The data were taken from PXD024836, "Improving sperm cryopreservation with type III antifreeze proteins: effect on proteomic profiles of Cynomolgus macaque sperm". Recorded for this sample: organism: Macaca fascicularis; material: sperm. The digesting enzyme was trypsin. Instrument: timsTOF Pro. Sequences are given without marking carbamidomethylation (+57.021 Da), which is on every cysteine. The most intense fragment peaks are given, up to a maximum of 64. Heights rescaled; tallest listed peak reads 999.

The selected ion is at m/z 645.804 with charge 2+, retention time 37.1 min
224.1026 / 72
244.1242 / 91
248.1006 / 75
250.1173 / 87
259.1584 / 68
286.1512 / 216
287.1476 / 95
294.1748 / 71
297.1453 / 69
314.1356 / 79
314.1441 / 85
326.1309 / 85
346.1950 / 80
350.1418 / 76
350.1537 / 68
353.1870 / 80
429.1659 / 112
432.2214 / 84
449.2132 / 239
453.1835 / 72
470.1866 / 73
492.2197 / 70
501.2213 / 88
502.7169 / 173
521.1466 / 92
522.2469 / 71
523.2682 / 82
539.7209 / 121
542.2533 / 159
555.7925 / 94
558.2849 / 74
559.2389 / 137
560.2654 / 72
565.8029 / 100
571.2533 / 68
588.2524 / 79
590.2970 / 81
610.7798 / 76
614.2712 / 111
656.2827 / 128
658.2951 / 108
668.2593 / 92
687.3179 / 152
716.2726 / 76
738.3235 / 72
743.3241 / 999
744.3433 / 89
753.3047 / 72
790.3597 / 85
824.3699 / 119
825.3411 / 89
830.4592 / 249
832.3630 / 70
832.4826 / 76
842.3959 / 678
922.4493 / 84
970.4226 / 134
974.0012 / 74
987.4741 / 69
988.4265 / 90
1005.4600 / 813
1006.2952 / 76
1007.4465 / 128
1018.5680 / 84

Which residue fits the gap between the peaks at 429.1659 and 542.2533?
Here the gap is 113.0874, a match for leucine or isoleucine (L/I) with its residue mass of 113.0841.

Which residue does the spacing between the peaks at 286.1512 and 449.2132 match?
Subtraction gives 163.0620, which matches the residue mass of tyrosine (Y) (163.0633).

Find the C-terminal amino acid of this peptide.
It is histidine (H).

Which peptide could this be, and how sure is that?
VWYVSNIDGTH (confidence 0.99)

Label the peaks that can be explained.
- b2+, 286.15
- y3+, 314.14
- y4+, 429.17
- b3+, 449.21
- y5+, 542.25
- y6+, 656.28
- y7+, 743.32
- y8-H2O+, 824.37
- y8+, 842.40
- y9-NH3+, 988.43
- y9+, 1005.46

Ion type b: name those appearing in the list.
b2 and b3.

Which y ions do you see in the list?
y3, y4, y5, y6, y7, y8 and y9.

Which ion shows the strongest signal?
Identity of m/z 743.3241: y7+ - the last 7 residues (SNIDGTH), charge 1+.